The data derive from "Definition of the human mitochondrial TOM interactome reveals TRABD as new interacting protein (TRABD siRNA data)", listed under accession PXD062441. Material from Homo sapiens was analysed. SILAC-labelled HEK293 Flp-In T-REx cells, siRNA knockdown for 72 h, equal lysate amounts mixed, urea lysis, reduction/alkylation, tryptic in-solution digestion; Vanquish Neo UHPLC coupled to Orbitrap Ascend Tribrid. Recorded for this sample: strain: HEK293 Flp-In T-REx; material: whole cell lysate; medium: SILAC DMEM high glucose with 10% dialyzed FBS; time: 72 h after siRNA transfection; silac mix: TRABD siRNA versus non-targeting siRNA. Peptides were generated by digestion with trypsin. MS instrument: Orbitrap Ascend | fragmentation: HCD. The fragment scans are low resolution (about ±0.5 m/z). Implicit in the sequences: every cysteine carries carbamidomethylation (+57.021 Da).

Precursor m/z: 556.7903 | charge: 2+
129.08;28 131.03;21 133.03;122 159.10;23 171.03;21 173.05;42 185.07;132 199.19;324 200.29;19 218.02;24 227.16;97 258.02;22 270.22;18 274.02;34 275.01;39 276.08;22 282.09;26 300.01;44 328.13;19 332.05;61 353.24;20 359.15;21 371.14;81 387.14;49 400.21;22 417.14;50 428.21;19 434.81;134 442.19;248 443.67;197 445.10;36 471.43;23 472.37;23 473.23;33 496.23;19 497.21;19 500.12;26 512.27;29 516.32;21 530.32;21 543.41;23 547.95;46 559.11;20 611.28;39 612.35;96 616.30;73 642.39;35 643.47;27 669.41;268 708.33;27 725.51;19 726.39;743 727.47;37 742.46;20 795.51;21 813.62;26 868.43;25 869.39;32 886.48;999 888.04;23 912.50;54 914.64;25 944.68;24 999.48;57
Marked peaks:
mz,ion
886.48,y9
726.39,y8
199.19,a2
669.41,y7
442.19,y4
443.67,y9^2
434.81,y9-H2O^2
185.07,y1
227.16,b2
612.35,y6
371.14,y3
999.48,y10
387.14,b3
300.01,y2
727.47,y8 13C
473.23,a5
869.39,y9-NH3
708.33,y8-H2O
282.09,y2-H2O
868.43,y9-H2O
359.15,a3
353.24,y3-H2O
742.46,b8
Proposed peptide: LLCGGGIAADR[Label:13C(6)15N(4)] (0.99)
Modified residues: a heavy SILAC label on R11; Formula: C39[13C]6H79N11[15N]4O15S; Monoisotopic mass: 1111.5683 Da; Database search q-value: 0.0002; Taxon: Homo sapiens; Order not fixed by the main ion series: G6-I7